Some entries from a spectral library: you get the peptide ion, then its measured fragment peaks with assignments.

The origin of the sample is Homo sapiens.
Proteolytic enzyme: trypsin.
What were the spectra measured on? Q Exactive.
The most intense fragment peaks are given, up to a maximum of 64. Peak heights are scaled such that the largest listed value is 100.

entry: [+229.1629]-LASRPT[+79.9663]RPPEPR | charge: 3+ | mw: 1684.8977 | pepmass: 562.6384
        MZ norm. int.        Ion
--------------------------------
   110.071          7
   112.087         17 immonium R-NH3
   115.086         19
   116.070          6
   140.081         11
   157.108          6     y1-H2O
   157.133          4
   158.092          8     y1-NH3
   158.129          4
   159.133          5
   175.118         50         y1
   175.156          4
   176.159          8
   188.159          8
   195.112          7 internal-PP
   212.139         13
   227.102          4 internal-PE
   227.113          4
   230.169         53 intact tag
   248.180         11
   254.160          8     y2-H2O
   255.144         19     y2-NH3
   272.171        100         y2
   296.159          5
   315.258          7         a1
   324.154          8 internal-PPE
   329.215          8       b4^2
   343.253         13         b1
   344.212          6
   376.274         12
   386.270          4
   391.208          5
   414.290         12         b2
   419.260          5 b6-H3PO4^2
   476.299          6
   488.796          4
   498.266          5         y4
   501.324          6         b3
   515.971          4
   516.305          6
   518.347          4
   524.304          4
   530.312          4
   535.286          5
   595.317         16         y5
   615.406          5
   636.373         10
   636.873         10
   640.395         11     b4-NH3
   644.886          7
   645.384         14
   650.369          8
   650.871          8
   653.890          5
   654.393          6
   658.883          4 b10-H3PO4^2
   659.377          7
   694.891          7
   707.389          7
   716.401          5
   889.486          6
   914.482          5
  1114.614          4
  1142.608          4
Confidence: firm, 99%